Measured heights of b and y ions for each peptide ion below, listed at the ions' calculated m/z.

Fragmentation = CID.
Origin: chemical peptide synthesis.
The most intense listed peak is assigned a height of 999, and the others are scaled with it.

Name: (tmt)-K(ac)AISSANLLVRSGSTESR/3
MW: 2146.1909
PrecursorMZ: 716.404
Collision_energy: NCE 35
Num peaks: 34
262.15 160 y_2
400.28 90 b_1
471.31 70 b_2
472.27 40 b_7(2+)
489.75 20 y_9(2+)
492.24 10 y_4
528.82 140 b_8(2+)
546.29 20 y_10(2+)
579.27 20 y_5
584.40 90 b_3
585.36 40 b_9(2+)
602.84 30 y_11(2+)
634.89 20 b_10(2+)
636.29 50 y_6
659.86 30 y_12(2+)
671.43 50 b_4
695.38 170 y_13(2+)
723.33 40 y_7
738.89 20 y_14(2+)
756.46 30 b_12(2+)
758.46 30 b_5
782.41 90 y_15(2+)
784.97 20 b_13(2+)
828.49 50 b_14(2+)
829.50 60 b_6
838.95 100 y_16(2+)
874.47 300 y_17(2+)
879.43 60 y_8
943.54 999 b_7
978.50 20 y_9
987.05 150 b_17(2+)
1056.63 50 b_8
1169.71 20 b_9
1268.78 10 b_10

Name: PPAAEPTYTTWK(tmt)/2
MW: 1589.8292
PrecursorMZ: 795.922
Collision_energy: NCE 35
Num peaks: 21
266.15 30 b_3
337.19 80 b_4
376.28 100 y_1
466.23 230 b_5
562.36 90 y_2
563.28 80 b_6
627.83 20 y_8(2+)
663.40 80 y_3
664.33 50 b_7
747.40 160 y_11(2+)
764.45 999 y_4
827.39 20 b_8
927.51 60 y_5
928.44 40 b_9
1028.56 30 y_6
1029.49 40 b_10
1125.61 729 y_7
1215.57 20 b_11
1254.66 50 y_8
1325.69 30 y_9
1396.73 30 y_10

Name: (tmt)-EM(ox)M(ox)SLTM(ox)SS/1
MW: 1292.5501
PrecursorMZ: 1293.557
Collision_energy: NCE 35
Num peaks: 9
506.25 40 b_2
653.28 60 b_3
740.32 60 b_4
788.32 30 y_7
853.40 280 b_5
935.35 70 y_8
954.45 300 b_6
1101.48 999 b_7
1188.51 529 b_8

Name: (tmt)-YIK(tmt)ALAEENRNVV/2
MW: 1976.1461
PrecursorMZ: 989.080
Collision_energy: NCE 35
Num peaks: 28
365.70 20 y_6(2+)
393.23 50 b_1
430.22 10 y_7(2+)
487.30 100 y_4
506.32 60 b_2
559.87 40 b_6(2+)
601.34 180 y_5
624.39 50 b_7(2+)
688.91 40 b_8(2+)
730.38 130 y_6
736.43 50 y_11(2+)
745.93 40 b_9(2+)
792.97 60 y_12(2+)
823.99 200 b_10(2+)
859.43 70 y_7
863.58 190 b_3
881.01 370 b_11(2+)
930.46 999 y_8
934.61 130 b_4
1043.55 90 y_9
1047.70 120 b_5
1114.59 130 y_10
1118.73 80 b_6
1247.78 150 b_7
1376.82 150 b_8
1471.84 70 y_11
1490.86 20 b_9
1584.93 30 y_12

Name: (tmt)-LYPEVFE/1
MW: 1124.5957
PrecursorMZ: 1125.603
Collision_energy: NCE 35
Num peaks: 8
343.25 190 b_1
506.32 889 b_2
603.37 30 b_3
620.29 140 y_5
732.41 779 b_4
783.36 270 y_6
831.48 999 b_5
978.55 759 b_6

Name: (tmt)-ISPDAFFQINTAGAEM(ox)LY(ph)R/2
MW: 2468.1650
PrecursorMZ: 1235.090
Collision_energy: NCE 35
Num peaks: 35
343.25 20 b_1
418.15 30 y_2
430.29 250 b_2
527.34 60 b_3
531.23 40 y_3
642.37 999 b_4
667.79 20 y_11(2+)
678.27 120 y_4
713.40 130 b_5
807.31 20 y_5
860.47 270 b_6
878.35 60 y_6
914.41 20 y_15(2+)
935.37 240 y_7
1006.41 160 y_8
1007.54 300 b_7
1020.45 50 y_17(2+)
1063.97 100 y_18(2+)
1107.45 160 y_9
1135.60 420 b_8
1221.50 100 y_10
1248.68 200 b_9
1334.58 110 y_11
1362.73 220 b_10
1462.64 30 y_12
1463.77 110 b_11
1534.81 200 b_12
1591.83 110 b_13
1609.71 100 y_13
1662.87 80 b_14
1756.78 70 y_14
1791.91 100 b_15
1827.81 300 y_15
1938.95 20 b_16
1942.84 50 y_16

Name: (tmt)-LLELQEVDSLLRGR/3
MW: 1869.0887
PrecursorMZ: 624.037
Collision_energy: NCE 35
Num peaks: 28
232.14 40 y_2
251.17 10 y_4(2+)
307.71 20 y_5(2+)
343.25 70 b_1
351.22 999 y_6(2+)
388.24 10 y_3
408.74 20 y_7(2+)
456.34 80 b_2
458.27 270 y_8(2+)
501.33 30 y_4
522.79 30 y_9(2+)
585.38 400 b_3
586.82 80 y_10(2+)
614.41 30 y_5
643.36 250 y_11(2+)
698.46 200 b_4
701.44 110 y_6
707.89 40 y_12(2+)
764.43 170 y_13(2+)
816.47 30 y_7
819.99 100 b_12(2+)
826.52 130 b_5
848.50 130 b_13(2+)
915.54 20 y_8
955.57 250 b_6
1054.63 30 b_7
1169.66 350 b_8
1256.69 20 b_9